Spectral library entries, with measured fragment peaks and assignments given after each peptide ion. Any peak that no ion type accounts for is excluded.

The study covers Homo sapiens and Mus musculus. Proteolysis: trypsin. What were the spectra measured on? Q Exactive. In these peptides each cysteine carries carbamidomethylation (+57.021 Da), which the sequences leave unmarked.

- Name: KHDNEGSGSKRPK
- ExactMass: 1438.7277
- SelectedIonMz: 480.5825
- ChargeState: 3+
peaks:
(110.071, 36) = immonium H
(129.102, 100) = y1-H2O
(130.086, 6) = y1-NH3
(147.112, 13) = y1
(244.164, 7) = y2
(266.159, 4) = b2
(328.198, 3) = y6-NH3^2
(408.733, 6) = y8^2
(437.883, 43) = y12^3
(474.908, 12) = precursor-NH3^3
(530.283, 5) = y10^2
(579.286, 5) = y11-NH3^2
(587.792, 16) = y11^2
(615.391, 5) = y5
(647.312, 7) = b12^2
(656.323, 41) = y12^2
(672.410, 8) = y6
Estimated confidence: confident, 99%

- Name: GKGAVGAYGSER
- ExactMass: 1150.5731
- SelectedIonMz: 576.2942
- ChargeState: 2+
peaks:
(84.081, 53) = immonium K-NH3
(129.112, 6) = immonium R
(169.097, 10) = b2-NH3
(175.118, 15) = y1
(186.124, 40) = b2
(225.133, 7) = b3-H2O
(226.118, 6) = b3-NH3
(228.134, 5) = int GAV
(243.145, 5) = b3
(285.156, 15) = int GAVG
(286.187, 7) = a4
(297.152, 4) = b4-NH3
(314.181, 16) = b4
(385.256, 15) = a5
(413.249, 16) = b5
(448.213, 7) = y4
(547.781, 11) = y11^2
(567.289, 6) = precursor-H2O^2
(611.277, 14) = y5
(682.314, 11) = y6
(739.335, 100) = y7
(838.402, 48) = y8
(909.445, 22) = y9
(966.463, 78) = y10
Estimated confidence: confident, 99%

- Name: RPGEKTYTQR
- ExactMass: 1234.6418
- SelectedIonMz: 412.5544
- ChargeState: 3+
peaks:
(102.055, 9) = immonium E
(112.087, 11) = immonium R-NH3
(136.075, 56) = immonium Y
(157.108, 13) = y1-H2O
(175.119, 34) = y1
(237.122, 34) = int TY-CO
(254.161, 16) = b2
(265.120, 7) = int TY
(275.659, 6) = b5-H2O^2
(303.176, 17) = y2
(311.182, 13) = b3
(325.666, 23) = y5-H2O^2
(326.179, 14) = b6-H2O^2
(335.185, 24) = b6^2
(387.197, 9) = y3-NH3
(398.720, 6) = y6^2
(404.223, 100) = y3
(406.551, 55) = precursor-H2O^3
(416.719, 7) = b7^2
(440.224, 42) = b4
(540.277, 16) = y9^2
(549.278, 8) = y4-H2O
(551.295, 13) = b5-NH3
(567.287, 96) = y4
(568.317, 72) = b5
(650.322, 7) = y5-H2O
(668.333, 53) = y5
Estimated confidence: confident, 99%

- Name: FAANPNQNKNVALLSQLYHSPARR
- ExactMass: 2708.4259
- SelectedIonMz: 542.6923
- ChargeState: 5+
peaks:
(186.087, 8) = int AN
(191.117, 38) = a2
(212.102, 7) = int NP
(216.097, 5) = int SQ
(219.112, 31) = b2
(290.148, 9) = b3
(340.160, 5) = int PNQ
(362.201, 7) = y6^2
(404.191, 12) = b4
(405.551, 8) = y10^3
(443.735, 18) = y7^2
(500.275, 27) = y8^2
(550.263, 6) = b10^2
(555.791, 10) = y9-NH3^2
(564.306, 24) = y9^2
(569.320, 5) = y5-NH3
(598.818, 5) = y10-H2O^2
(599.308, 11) = y10-NH3^2
(599.805, 13) = b11^2
(607.821, 100) = y10^2
(626.809, 5) = b12-NH3^2
(635.323, 8) = b12^2
(655.354, 5) = y11-H2O^2
(655.856, 7) = y11-NH3^2
(664.363, 58) = y11^2
(720.905, 62) = y12^2
(747.918, 5) = y13-NH3^2
(756.423, 40) = y13^2
(769.421, 35) = y20^3
(805.960, 9) = y14^2
(862.977, 8) = y15^2
Estimated confidence: confident, 99%

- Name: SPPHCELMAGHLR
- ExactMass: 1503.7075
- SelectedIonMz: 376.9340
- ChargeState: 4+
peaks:
(104.053, 41) = immonium M
(110.071, 48) = immonium H
(157.097, 89) = a2
(175.118, 24) = y1
(185.091, 19) = b2
(207.123, 8) = int PH-CO
(213.134, 24) = y3^2
(235.118, 35) = int PH
(241.644, 21) = y4^2
(262.085, 7) = int CE-CO
(277.162, 20) = y5^2
(288.202, 22) = y2
(290.079, 12) = int CE
(298.096, 7) = int HC
(342.682, 11) = y6^2
(355.175, 17) = y12^4
(355.426, 9) = y12^4 iso1
(403.161, 10) = int CEL
(408.529, 22) = y10^3
(425.261, 17) = y3
(440.879, 27) = y11^3
(482.282, 64) = y4
(524.191, 30) = int PHCE
(540.219, 7) = int HCEL
(543.761, 9) = y9^2
(553.319, 100) = y5
(612.290, 20) = y10^2
(621.240, 11) = int PPHCE
(637.273, 33) = int PHCEL
(684.358, 36) = y6
(734.326, 11) = int PPHCEL
(768.314, 9) = int PHCELM
(797.441, 11) = y7
Estimated confidence: confident, 99%

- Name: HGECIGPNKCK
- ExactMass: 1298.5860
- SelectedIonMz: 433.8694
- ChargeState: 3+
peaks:
(110.071, 41) = immonium H
(129.102, 100) = y1-H2O
(130.086, 8) = y1-NH3
(133.043, 6) = immonium C(cam)
(147.112, 11) = y1
(195.086, 6) = b2
(307.143, 13) = y2
(323.669, 9) = y5^2
(324.132, 7) = b3
(352.181, 10) = y6^2
(456.169, 5) = a4
(484.160, 36) = b4
(549.286, 6) = y4
(646.333, 11) = y5
(703.358, 25) = y6
Estimated confidence: confident, 99%